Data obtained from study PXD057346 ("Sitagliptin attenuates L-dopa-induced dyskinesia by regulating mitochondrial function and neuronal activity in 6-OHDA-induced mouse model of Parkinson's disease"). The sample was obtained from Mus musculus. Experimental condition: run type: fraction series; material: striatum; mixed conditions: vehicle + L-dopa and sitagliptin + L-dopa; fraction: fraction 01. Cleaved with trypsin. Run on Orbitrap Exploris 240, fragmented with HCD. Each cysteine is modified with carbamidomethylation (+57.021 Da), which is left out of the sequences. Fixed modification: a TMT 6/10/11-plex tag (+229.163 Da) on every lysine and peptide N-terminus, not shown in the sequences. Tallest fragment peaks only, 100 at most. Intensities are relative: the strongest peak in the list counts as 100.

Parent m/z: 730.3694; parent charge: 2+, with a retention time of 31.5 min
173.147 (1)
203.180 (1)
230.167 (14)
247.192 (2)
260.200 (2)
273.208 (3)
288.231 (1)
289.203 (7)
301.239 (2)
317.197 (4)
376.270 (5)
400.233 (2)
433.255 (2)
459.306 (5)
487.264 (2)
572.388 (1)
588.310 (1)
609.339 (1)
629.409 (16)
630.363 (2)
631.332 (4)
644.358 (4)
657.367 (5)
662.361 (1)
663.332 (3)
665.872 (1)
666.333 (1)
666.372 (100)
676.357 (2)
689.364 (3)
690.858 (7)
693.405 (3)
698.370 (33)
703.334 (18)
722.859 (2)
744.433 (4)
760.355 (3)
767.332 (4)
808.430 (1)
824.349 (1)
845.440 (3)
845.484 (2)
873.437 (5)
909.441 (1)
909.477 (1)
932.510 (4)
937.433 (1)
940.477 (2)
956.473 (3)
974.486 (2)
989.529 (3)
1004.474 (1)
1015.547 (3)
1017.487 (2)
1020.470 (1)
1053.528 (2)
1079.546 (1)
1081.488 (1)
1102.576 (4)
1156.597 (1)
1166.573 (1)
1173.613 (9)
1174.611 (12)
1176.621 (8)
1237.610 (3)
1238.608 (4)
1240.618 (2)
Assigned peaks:
* 376.270 = y1 +K
* 693.405 = y4 +GLM[+15.9949]
* 808.430 = y5 +D
* 909.477 = y6 +T
* 317.197 = b1 +S
* 767.332 = b5
* 824.349 = b6 +G
* 937.433 = b7 +L
* 459.306 = y2-CH4SO
* 572.388 = y3-CH4SO
* 629.409 = y4-CH4SO
* 744.433 = y5-CH4SO
* 845.484 = y6-CH4SO
* 932.510 = y7-CH4SO
* 1079.546 = y8-CH4SO
* 400.233 = b2-CH4SO
* 487.264 = b3-CH4SO
* 588.310 = b4-CH4SO
* 703.334 = b5-CH4SO
* 760.355 = b6-CH4SO
* 873.437 = b7-CH4SO
* 1020.470 = b8-CH4SO
* 289.203 = a1
* 909.441 = a7
* 698.370 = prec-CH4SO++
* 230.167 = tag ion
Shortlist:
  SM[+15.9949]STDGLM[+15.9949]K (prob. 0.90)
Mods: oxidation on M2 and oxidation on M8 | Chemical formula: C54[13C]8H108N12[15N]2O21S2 | Calculated monoisotopic mass: 1458.7464 Da | Share of listed intensity explained: 39% | Protein's organism: Mus musculus | Stretches of unproven order: M2-S3